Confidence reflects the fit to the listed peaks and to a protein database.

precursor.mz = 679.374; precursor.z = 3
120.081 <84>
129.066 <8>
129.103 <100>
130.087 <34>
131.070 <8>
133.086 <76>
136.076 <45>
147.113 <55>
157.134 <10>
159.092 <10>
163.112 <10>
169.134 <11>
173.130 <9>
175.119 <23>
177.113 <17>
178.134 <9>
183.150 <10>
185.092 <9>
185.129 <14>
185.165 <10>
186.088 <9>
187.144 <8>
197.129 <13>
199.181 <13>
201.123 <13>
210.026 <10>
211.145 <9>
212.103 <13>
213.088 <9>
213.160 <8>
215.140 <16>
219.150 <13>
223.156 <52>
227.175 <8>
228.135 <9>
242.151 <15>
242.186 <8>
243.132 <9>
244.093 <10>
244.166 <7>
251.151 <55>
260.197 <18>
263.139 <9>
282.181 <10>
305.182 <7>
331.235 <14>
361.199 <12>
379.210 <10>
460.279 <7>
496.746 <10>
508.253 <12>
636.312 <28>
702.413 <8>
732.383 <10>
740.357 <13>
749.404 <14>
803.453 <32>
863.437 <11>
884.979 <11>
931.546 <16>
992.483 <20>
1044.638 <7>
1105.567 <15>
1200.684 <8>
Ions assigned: y1 = 147.11, y2 = 260.20, y3 = 331.24, y4 = 460.28, y6 = 702.41, y7 = 803.45, y8 = 931.55, y9 = 1044.64, b2 = 251.15, b3 = 379.21, b4 = 508.25, b5 = 636.31, b6 = 749.40, b7 = 863.44, b8 = 992.48, b8^2 = 496.75, b9 = 1105.57, b12^2 = 732.38, y1-H2O = 129.10, y1-NH3 = 130.09, y2-H2O = 242.19, y15-NH3^2 = 884.98, b3-H2O = 361.20, a2 = 223.16
Putative IDs:
  HLQEQLNELKTEIEALK (0.99)
Modifications: none
Chemical formula: C89H150N24O30
Share of listed intensity explained: 48%
Cleavages seen: 15 of 16
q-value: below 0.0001
Protein match: Merlin (NF2, P35240)
Residues: 534-550
Observed mass: 2035.100 Da

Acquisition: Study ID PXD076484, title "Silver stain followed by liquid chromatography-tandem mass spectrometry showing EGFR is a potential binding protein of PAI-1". The biological material was derived from Homo sapiens. Protease for the digest: trypsin. Acquisition: HCD on Q Exactive Plus.